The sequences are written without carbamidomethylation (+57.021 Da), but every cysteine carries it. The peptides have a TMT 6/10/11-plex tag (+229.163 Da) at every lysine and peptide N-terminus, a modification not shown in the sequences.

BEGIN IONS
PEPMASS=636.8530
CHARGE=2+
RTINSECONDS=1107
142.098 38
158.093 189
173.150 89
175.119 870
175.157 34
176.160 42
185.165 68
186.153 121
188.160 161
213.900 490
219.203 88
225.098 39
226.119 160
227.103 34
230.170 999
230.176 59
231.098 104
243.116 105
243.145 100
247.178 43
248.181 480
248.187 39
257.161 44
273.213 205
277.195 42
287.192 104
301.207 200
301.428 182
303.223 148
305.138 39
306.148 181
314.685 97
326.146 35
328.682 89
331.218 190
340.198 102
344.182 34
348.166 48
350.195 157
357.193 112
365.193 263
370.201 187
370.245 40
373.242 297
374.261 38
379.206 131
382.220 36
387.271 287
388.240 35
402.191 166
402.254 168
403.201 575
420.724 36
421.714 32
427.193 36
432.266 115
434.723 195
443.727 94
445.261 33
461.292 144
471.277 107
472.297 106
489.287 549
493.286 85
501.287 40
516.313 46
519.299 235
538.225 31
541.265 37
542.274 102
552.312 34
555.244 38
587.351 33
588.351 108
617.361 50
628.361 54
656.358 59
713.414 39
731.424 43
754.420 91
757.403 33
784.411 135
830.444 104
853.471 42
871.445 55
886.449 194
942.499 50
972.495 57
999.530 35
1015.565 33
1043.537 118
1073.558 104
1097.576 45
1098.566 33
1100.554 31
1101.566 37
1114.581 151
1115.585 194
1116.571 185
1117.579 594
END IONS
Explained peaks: y1-NH3 158.09 | y1 175.12 | intact tag 230.17 | y2-NH3 257.16 | a1 303.22 | int. TSH 326.15 | b4^2 328.68 | b1 331.22 | int. TEL 344.18 | b5-H2O^2 370.20 | y3-NH3 370.25 | b5^2 379.21 | y3 387.27 | int. TSHT 427.19 | b2 432.27 | b6-H2O^2 434.72 | b6^2 443.73 | b3-H2O 501.29 | y4 516.31 | b3 519.30 | y5 617.36 | a4 628.36 | b4 656.36 | y6 754.42 | b5 757.40 | b6 886.45 | y8 942.50 | b7 999.53
Possible peptides: {"TTSHTELVR": "very likely"}
PTMs: only the fixed ones
Molecular formula: C51[13C]4H94N15[15N]O18
Calculated monoisotopic mass: 1271.7037 Da
Protein's organism: Mus musculus

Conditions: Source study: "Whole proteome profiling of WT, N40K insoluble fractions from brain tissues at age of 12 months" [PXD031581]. Sample source (organism): Mus musculus. Recorded for this sample: run type: fraction series; material: hippocampus; time: 12 months of age; extract: RIPA-insoluble fraction (8 M urea, 2% SDS); tmt mix: wild type and N40K transgenic; fraction: 30. Peptides were generated by digestion with trypsin. Instrument: Q Exactive HF, HCD.